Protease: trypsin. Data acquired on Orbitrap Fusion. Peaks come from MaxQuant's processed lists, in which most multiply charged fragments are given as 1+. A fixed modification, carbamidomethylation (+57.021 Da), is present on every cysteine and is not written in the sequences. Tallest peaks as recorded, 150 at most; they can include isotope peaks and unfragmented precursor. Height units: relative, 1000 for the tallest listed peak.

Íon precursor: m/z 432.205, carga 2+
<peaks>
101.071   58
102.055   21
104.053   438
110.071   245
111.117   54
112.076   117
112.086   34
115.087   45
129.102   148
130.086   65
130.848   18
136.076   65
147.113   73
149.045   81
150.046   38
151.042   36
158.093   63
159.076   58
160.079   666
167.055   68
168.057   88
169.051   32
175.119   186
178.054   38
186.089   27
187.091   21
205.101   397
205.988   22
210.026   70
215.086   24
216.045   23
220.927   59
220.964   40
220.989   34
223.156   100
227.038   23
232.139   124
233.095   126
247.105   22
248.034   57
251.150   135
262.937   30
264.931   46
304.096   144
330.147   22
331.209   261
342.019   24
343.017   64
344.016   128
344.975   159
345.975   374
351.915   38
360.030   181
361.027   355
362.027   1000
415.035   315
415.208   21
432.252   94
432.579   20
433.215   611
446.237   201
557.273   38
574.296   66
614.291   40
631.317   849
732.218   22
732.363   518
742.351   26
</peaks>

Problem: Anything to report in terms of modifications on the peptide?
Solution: No modifications to list.

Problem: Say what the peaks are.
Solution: y6 (631.317), y7 (732.363), immonium M (104.053), a2 (205.101), y3 (331.209), y4 (446.237), y1 (175.119), b2 (233.095), y2 (232.139), y5 (574.296), y1-NH3 (158.093), immonium Q (101.071), y6-NH3 (614.291), y5-NH3 (557.273), immonium R-NH3 (112.086), b2-H2O (215.086)

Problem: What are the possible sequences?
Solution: MTGQDVGR
Reliability: 99%